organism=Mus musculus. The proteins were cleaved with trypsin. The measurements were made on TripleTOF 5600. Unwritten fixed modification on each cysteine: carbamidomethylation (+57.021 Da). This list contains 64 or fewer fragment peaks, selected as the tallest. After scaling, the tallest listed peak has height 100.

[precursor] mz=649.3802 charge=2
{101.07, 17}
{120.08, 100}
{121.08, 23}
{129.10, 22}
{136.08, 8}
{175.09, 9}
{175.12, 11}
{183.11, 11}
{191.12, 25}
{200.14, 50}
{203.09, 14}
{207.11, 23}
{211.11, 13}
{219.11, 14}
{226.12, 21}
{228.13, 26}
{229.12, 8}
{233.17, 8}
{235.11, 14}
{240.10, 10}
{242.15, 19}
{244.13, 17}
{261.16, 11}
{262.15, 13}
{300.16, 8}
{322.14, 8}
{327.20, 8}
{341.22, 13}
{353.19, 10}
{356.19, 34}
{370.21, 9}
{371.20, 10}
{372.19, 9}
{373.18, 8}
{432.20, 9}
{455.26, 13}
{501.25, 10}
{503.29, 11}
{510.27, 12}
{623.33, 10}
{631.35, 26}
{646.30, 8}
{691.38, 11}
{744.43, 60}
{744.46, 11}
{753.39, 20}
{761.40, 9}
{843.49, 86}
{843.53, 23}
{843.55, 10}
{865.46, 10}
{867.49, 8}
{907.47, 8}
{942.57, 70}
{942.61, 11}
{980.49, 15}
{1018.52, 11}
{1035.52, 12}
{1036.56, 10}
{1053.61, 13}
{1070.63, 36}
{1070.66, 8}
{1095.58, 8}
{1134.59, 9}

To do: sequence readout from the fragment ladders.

A neutral mass of 1296.746 Da follows from the precursor at m/z 649.3802 with charge 2+.

y fragments, read from the C-terminus, starting with one water and one proton (19.018):
y1 175.12: +156.10 = R
y2 262.15: +87.03 = S
y4 503.29: +241.14 = a gap (could be L/I + Q, in either order)
y5 631.35: +128.06 = Q
y6 744.43: +113.08 = L/I
y7 843.49: +99.06 = V
y8 942.57: +99.08 = V
y9 1070.63: +128.06 = Q
Gap from the last y ion to MH+: 227.12 = a gap (could be A + R, or L/I + N, or Q + V, in either order)

b ladder from the N-terminus, baseline proton = 1.007:
b2 228.13: +227.12 = a gap (could be A + R, or L/I + N, or Q + V, in either order)
b3 356.19: +128.06 = Q
b4 455.26: +99.07 = V

Partial sequence: <gap 227.12>QVVLQ<gap 241.14>SR. Leu and Ile weigh the same, so both are written L.

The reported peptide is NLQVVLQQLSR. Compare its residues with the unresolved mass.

227.12 Da is NL, whose residues add up to 227.127.
241.14 Da is QL, whose residues add up to 241.143.
Its calculated mass is 1296.751 Da, and the precursor gives 1296.746.

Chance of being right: 0.99
Ions assigned: y1 = 175.12; y2 = 262.15; y4 = 503.29; y5 = 631.35; y6 = 744.43; y7 = 843.49; y8 = 942.57; y9 = 1070.63; b2 = 228.13; b3 = 356.19; b4 = 455.26; y9-17 = 1053.61; b2-17 = 211.11; a2 = 200.14; int QVV = 327.20